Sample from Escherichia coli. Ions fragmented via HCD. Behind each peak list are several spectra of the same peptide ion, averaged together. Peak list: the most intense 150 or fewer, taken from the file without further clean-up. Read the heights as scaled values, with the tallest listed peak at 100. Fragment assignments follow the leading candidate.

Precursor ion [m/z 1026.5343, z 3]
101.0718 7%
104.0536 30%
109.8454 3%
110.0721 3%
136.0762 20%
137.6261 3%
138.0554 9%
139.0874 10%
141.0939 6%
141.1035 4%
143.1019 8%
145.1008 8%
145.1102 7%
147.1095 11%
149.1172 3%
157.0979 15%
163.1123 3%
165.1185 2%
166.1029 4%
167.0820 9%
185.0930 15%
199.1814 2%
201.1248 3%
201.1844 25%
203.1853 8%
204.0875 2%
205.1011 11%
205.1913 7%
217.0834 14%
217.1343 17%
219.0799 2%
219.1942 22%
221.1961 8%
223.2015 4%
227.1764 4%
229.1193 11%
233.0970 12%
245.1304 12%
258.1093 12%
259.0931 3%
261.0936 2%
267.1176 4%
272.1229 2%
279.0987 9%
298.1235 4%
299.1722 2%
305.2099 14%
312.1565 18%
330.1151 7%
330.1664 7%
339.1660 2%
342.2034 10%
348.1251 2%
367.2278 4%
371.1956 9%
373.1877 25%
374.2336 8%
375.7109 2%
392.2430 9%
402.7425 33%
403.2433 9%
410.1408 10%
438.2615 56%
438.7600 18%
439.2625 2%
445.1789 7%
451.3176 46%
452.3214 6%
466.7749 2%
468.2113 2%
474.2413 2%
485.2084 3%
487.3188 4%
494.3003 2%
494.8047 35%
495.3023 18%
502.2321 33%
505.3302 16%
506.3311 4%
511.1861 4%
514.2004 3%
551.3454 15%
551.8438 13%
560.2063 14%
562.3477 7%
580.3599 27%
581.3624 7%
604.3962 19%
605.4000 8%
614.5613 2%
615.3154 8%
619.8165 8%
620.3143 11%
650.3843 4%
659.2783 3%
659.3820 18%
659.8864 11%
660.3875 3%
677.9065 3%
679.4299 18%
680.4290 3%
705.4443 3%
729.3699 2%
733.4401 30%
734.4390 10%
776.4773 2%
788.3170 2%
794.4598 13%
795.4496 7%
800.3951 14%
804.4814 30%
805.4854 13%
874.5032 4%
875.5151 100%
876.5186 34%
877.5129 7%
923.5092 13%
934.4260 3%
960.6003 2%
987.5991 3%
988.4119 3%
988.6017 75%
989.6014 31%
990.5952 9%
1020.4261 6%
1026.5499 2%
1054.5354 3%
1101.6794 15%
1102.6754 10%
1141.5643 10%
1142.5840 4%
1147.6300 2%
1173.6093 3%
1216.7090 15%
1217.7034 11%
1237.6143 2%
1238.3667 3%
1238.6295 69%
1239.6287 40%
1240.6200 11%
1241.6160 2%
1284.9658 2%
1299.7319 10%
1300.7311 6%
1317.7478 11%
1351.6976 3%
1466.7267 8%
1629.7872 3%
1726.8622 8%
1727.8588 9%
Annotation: y1 451.3176, y2 580.3599, y3 679.4299, y4 794.4598, y5 923.5092, y6 1054.5354, y7 1141.5643, y8 1238.6295, y8(2+) 619.8165, y9 1351.6976, y10 1466.7267, y11 1629.7872, y19(2+) 1237.6143, b1 392.2430, b2 505.3302, b3 604.3962, b4 733.4401, b5 804.4814, b6 875.5151, b7 988.6017, b8 1101.6794, b9 1216.7090, b10 1317.7478, b13 1726.8622, y2-H2O 562.3477, b2-H2O 487.3188, b10-H2O 1299.7319, a4 705.4443, a5 776.4773, a7 960.6003, internal PS-CO 157.0979, internal PS-H2O 167.0820, internal PS 185.0930, internal LL-CO 199.1814, internal VE-CO 201.1248, internal TM-CO 205.1011, internal DT 217.0834, internal SM 219.0799, internal LL 227.1764, internal VE 229.1193, internal TM 233.0970, internal ME 261.0936, internal EAA 272.1229, internal YD 279.0987, internal LDT-H2O 312.1565, internal DTM-H2O 330.1151, internal LDT 330.1664, internal IVE 342.2034, internal DTM 348.1251, internal VEAA 371.1956, internal MYD 410.1408, internal PSME 445.1789, internal DTMY 511.1861, internal PSMED 560.2063, internal PSMEDV 659.2783, M immonium 104.0536, Y immonium 136.0762, cleaved tag 305.2099, y1 M+1 452.3214, b2 M+1 506.3311, y2 M+1 581.3624, b3 M+1 605.4000, y8(2+) M+1 620.3143, y3 M+1 680.4290, b4 M+1 734.4390, y4 M+1 795.4496, b5 M+1 805.4854, b6 M+1 876.5186, b6 M+2 877.5129, b7 M+1 989.6014, b7 M+2 990.5952, b8 M+1 1102.6754, y7 M+1 1142.5840, b9 M+1 1217.7034, y8 M+1 1239.6287, y8 M+2 1240.6200, y8 M+3 1241.6160, b10-H2O M+1 1300.7311, b13 M+1 1727.8588
Peptide candidates:
- [iTRAQ8plex]-SIVEAALLDTMYDLPSMEDVEK[iTRAQ8plex] - 99%
Chemical formula: C121[13C]14H221N29[15N]2O45S2; Calculated mass: 3076.5810 Da; Source protein: ATP-dependent Clp protease ATP-binding subunit ClpX (clpX, P0A6H1); Residues: 374-395; Organism: Escherichia coli; Order not fixed by the main ion series: none